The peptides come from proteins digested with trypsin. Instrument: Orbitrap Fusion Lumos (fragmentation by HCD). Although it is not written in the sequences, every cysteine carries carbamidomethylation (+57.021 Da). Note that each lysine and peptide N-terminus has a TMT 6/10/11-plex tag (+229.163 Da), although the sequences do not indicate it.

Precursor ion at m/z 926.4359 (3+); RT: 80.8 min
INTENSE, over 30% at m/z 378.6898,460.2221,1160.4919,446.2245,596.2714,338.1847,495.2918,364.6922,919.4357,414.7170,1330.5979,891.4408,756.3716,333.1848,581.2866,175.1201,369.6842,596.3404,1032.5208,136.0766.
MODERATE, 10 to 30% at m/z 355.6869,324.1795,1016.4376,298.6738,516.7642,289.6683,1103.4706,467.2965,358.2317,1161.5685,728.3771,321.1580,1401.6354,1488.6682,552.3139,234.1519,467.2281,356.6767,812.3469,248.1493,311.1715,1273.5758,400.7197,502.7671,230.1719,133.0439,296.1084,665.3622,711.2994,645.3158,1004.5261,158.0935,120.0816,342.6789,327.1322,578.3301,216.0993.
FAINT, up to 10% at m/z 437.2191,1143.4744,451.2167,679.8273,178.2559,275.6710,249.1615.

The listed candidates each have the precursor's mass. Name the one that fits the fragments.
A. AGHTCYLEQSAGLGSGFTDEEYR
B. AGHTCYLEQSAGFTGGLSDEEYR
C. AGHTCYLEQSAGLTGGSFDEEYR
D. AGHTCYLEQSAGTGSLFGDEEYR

Candidate A. Counting the matched b and y ions gives 27 for A, 23 for B, 24 for C and 23 for D.

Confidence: 0.99
Annotation: Imm-F at 120.0816; Imm-C(cam) at 133.0439; Imm-Y at 136.0766; y(1)-NH3 at 158.0935; y(1) at 175.1201; internal-QS at 216.0993; cleaved tag at 230.1719; b(3)++ at 248.1493; b(4)-H2O++ at 289.6683; b(4)++ at 298.6738; y(2)-NH3 at 321.1580; y(2) at 338.1847; b(2) at 358.2317; b(5)-H2O++ at 369.6842; b(5)++ at 378.6898; b(6)-H2O++ at 451.2167; b(6)++ at 460.2221; y(3) at 467.2281; a(3) at 467.2965; b(3) at 495.2918; b(7)++ at 516.7642; b(4)-H2O at 578.3301; b(8)++ at 581.2866; y(4) at 596.2714; b(4) at 596.3404; b(9)++ at 645.3158; b(10)-H2O++ at 679.8273; y(5) at 711.2994; a(5) at 728.3771; b(5) at 756.3716; y(6) at 812.3469; a(6) at 891.4408; b(6) at 919.4357; a(7) at 1004.5261; y(8) at 1016.4376; b(7) at 1032.5208; y(9) at 1103.4706; y(10)-NH3 at 1143.4744; y(10) at 1160.4919; b(8) at 1161.5685; y(11) at 1273.5758; y(12) at 1330.5979; y(13) at 1401.6354; y(14) at 1488.6682